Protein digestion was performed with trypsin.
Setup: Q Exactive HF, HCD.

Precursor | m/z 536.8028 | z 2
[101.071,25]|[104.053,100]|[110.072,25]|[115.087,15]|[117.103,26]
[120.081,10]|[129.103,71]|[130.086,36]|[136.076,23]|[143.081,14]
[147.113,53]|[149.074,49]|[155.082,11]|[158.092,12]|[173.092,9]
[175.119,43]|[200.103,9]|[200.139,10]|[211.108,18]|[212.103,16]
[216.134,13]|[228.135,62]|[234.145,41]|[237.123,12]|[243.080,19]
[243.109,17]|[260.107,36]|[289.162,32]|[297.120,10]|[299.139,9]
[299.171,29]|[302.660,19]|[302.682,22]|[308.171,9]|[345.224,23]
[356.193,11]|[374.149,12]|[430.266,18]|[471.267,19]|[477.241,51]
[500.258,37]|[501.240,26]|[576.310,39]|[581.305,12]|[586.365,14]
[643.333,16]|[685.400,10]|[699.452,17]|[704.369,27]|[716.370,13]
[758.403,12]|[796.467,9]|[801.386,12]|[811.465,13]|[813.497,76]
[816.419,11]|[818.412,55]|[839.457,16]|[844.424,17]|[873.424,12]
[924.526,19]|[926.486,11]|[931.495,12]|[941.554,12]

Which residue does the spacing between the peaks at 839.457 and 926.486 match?
They sit 87.029 apart, and that matches serine (S) (residue mass 87.032).

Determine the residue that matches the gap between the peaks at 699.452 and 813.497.
Taking the difference yields 114.045, in agreement with asparagine (N), residue mass 114.043.

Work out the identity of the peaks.
101.071: immonium Q, 104.053: immonium M, 129.103: y1-H2O, 130.086: y1-NH3, 147.113: y1, 216.134: y2-H2O, 234.145: y2, 243.080: b2-NH3, 260.107: b2, 356.193: QNL internal, 374.149: b3, 430.266: y4, 586.365: y5, 643.333: b5, 699.452: y6, 796.467: y7-NH3, 811.465: a7, 813.497: y7, 839.457: b7, 924.526: y8-NH3, 926.486: b8, 941.554: y8

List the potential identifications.
MQNLRPVSK (prob. 99%)

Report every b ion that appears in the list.
b2, b3, b5, b7 and b8.